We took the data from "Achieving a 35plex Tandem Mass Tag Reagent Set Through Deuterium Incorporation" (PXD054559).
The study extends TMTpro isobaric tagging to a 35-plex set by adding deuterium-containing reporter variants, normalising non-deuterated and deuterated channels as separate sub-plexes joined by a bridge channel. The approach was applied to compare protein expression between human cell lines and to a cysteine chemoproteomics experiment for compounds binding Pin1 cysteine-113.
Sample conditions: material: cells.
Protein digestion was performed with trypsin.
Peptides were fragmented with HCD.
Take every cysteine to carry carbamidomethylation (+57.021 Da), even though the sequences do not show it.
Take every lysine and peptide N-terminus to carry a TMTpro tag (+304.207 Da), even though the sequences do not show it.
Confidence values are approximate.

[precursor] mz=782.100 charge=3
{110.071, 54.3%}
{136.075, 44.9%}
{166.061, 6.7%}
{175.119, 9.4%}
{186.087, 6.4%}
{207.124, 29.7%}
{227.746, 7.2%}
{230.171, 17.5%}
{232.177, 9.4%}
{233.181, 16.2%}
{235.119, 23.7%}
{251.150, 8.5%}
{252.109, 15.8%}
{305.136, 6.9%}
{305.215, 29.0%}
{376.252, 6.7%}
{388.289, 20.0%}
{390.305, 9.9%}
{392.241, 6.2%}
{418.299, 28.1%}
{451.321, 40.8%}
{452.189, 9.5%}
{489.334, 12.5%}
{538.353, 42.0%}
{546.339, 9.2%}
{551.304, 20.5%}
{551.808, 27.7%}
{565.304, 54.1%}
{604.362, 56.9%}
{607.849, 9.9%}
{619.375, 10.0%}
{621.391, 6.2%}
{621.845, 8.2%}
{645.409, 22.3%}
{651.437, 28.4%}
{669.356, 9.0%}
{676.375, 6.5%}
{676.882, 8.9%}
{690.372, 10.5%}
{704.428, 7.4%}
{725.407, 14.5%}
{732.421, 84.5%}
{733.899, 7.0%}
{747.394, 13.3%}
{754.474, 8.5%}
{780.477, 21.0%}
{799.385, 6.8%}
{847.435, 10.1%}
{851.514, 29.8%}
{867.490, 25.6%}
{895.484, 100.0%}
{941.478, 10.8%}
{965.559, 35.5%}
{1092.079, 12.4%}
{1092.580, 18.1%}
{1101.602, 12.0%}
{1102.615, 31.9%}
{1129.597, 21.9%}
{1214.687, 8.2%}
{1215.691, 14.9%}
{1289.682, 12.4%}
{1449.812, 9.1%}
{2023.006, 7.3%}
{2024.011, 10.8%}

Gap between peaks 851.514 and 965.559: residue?
The interval measures 114.045 and matches asparagine (N), residue mass 114.043.

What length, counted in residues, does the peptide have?
It has 15 residues.

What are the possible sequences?
LADQYPHLHNAELSK
Assignment confidence: very strong, 99%
Other contenders: none in contention

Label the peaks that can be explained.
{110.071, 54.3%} H immonium
{136.075, 44.9%} Y immonium
{166.061, 6.7%} unknown
{175.119, 9.4%} unknown
{186.087, 6.4%} int. NA
{207.124, 29.7%} int. PH-CO
{227.746, 7.2%} unknown
{230.171, 17.5%} unknown
{232.177, 9.4%} unknown
{233.181, 16.2%} unknown
{235.119, 23.7%} int. PH
{251.150, 8.5%} int. HL
{252.109, 15.8%} int. HN
{305.136, 6.9%} unknown
{305.215, 29.0%} whole tag
{376.252, 6.7%} unknown
{388.289, 20.0%} unknown
{390.305, 9.9%} a1
{392.241, 6.2%} unknown
{418.299, 28.1%} b1
{451.321, 40.8%} y1
{452.189, 9.5%} int. HNAE
{489.334, 12.5%} b2
{538.353, 42.0%} y2
{546.339, 9.2%} unknown
{551.304, 20.5%} unknown
{551.808, 27.7%} y7++
{565.304, 54.1%} b7++
{604.362, 56.9%} b3
{607.849, 9.9%} unknown
{619.375, 10.0%} unknown
{621.391, 6.2%} unknown
{621.845, 8.2%} b8++
{645.409, 22.3%} unknown
{651.437, 28.4%} y3
{669.356, 9.0%} unknown
{676.375, 6.5%} unknown
{676.882, 8.9%} y9++
{690.372, 10.5%} b9++
{704.428, 7.4%} a4
{725.407, 14.5%} y10++
{732.421, 84.5%} b4
{733.899, 7.0%} unknown
{747.394, 13.3%} b10++
{754.474, 8.5%} unknown
{780.477, 21.0%} y4
{799.385, 6.8%} unknown
{847.435, 10.1%} b12++
{851.514, 29.8%} y5
{867.490, 25.6%} a5
{895.484, 100.0%} b5
{941.478, 10.8%} unknown
{965.559, 35.5%} y6
{1092.079, 12.4%} unknown
{1092.580, 18.1%} unknown
{1101.602, 12.0%} a7
{1102.615, 31.9%} y7
{1129.597, 21.9%} b7
{1214.687, 8.2%} unknown
{1215.691, 14.9%} y8
{1289.682, 12.4%} unknown
{1449.812, 9.1%} y10
{2023.006, 7.3%} unknown
{2024.011, 10.8%} unknown

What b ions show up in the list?
b1, b2, b3, b4, b5, b7, b8, b9, b10 and b12.

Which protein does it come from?
Transcription factor SOX-10 (SOX10, P56693), residues 122 to 136 (shared; other genes: 2).

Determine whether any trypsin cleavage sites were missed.
Missed sites: 0.